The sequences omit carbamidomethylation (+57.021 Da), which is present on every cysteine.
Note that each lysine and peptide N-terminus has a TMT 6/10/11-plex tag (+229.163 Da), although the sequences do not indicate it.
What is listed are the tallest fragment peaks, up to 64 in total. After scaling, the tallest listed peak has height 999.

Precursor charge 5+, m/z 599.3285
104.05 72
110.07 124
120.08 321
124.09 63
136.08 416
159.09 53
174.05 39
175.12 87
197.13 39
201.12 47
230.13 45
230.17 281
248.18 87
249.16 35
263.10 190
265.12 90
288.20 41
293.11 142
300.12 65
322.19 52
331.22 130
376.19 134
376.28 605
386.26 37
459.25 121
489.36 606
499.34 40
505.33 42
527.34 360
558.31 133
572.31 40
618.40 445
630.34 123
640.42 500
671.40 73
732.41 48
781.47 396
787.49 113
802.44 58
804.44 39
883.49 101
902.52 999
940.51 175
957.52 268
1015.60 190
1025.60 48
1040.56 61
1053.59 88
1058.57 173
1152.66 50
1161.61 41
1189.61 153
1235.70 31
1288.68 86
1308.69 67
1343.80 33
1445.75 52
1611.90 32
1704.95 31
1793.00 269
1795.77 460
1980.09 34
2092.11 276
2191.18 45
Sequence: REDIVDTMVFKPSDVMLVHFR (prob. 0.99)
Modifications: only the fixed ones
Calculated monoisotopic mass: 2991.6080 Da
Error: -0.6 ppm
Share of listed intensity explained: 39%
Source protein: Ataxin-2-like protein (ATXN2L, Q8WWM7)
Taxon: Homo sapiens
Ions assigned: {"175.12": "y1 +R", "322.19": "y2 +F", "459.25": "y3 +H", "230.13": "y3^2", "558.31": "y4 +V", "671.40": "y5 +L", "802.44": "y6 +M", "1704.95": "y12", "902.52": "y13^2 +V", "630.34": "b3 +RED", "957.52": "b6 +IVD", "1058.57": "b7 +T", "1189.61": "b8 +M", "1288.68": "b9 +V", "1793.00": "b11 +FK", "2092.11": "b14 +PSD", "2191.18": "b15 +V", "1161.61": "b16^2 +M", "1040.56": "b7-H2O", "300.12": "PSD internal", "104.05": "M immonium", "110.07": "H immonium", "120.08": "F immonium", "230.17": "whole tag"}

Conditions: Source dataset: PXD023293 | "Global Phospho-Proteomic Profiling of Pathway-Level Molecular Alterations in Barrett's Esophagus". organism=Homo sapiens. Experimental condition: material: esophageal biopsy; multiplexed: Barrett's esophagus, paired adjacent normal and non-Barrett's control biopsies. Proteins were cut into peptides with trypsin. For these measurements the instrument was Q Exactive HF-X. Multiply charged fragments may be listed at their singly charged m/z, since the data were charge-deconvoluted.